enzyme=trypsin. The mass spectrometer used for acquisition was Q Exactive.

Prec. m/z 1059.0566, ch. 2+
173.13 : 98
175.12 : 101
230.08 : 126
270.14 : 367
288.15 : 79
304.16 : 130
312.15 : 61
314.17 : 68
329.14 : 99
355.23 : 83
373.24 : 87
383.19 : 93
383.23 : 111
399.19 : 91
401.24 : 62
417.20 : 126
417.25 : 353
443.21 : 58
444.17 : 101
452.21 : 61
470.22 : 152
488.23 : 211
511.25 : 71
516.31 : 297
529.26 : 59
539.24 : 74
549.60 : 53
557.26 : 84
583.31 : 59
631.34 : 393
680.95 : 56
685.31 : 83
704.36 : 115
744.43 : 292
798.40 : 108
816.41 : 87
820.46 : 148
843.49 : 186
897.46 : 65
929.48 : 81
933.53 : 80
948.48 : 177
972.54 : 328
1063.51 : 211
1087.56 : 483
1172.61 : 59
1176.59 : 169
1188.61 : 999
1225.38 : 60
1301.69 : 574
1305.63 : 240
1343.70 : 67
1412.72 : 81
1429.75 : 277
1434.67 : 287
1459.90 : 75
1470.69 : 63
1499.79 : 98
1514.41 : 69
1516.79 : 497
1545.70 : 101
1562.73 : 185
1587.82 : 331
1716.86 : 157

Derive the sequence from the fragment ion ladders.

The uncharged mass of the precursor at m/z 1059.0566 (2+) is 2116.099 Da.

y ladder, read from the C-terminal end, beginning with water plus a proton (19.018):
y1 175.12: +156.10 = R
y2 304.16: +129.04 = E
y3 417.25: +113.09 = L/I
y4 516.31: +99.06 = V
y5 631.34: +115.03 = D
y6 744.43: +113.09 = L/I
y7 843.49: +99.06 = V
y8 972.54: +129.05 = E
y9 1087.56: +115.02 = D
y10 1188.61: +101.05 = T
y11 1301.69: +113.08 = L/I
y12 1429.75: +128.06 = Q
y13 1516.79: +87.04 = S
y14 1587.82: +71.03 = A
y15 1716.86: +129.04 = E
From the end of the y ladder to the whole peptide (MH+): 400.25 = a stretch of undetermined residues

b ladder, starting at 1.007 for a proton, read from the N-terminus:
b(n) 288.15: +287.14 = possibly M + R, or T + W (order not shown)
b(n) 401.24: +113.09 = L/I
b(n) 816.41: +415.17 = a stretch of undetermined residues
b(n) 929.48: +113.07 = L/I

Together the steps give <gap 287.14>LEASQLTDEVLDVLER, with each open stretch written as its mass. Mass does not tell L from I, so L stands for either.

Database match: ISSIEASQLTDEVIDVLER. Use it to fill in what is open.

- ISS: calculated 287.148, observed 287.14
Peptide mass: 2116.090 Da (calculated).

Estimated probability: 99%
Assignments: 175.12: y1, 304.16: y2, 417.25: y3, 516.31: y4, 631.34: y5, 744.43: y6, 843.49: y7, 972.54: y8, 1087.56: y9, 1188.61: y10, 1301.69: y11, 1429.75: y12, 1516.79: y13, 1587.82: y14, 1716.86: y15, 288.15: b3, 401.24: b4, 816.41: b8, 929.48: b9, 1412.72: y12-NH3, 270.14: b3-H2O, 383.23: b4-H2O, 583.31: b6-H2O, 798.40: b8-H2O, 173.13: a2, 373.24: a4, 314.17: internal-IEA, 417.20: internal-SSIE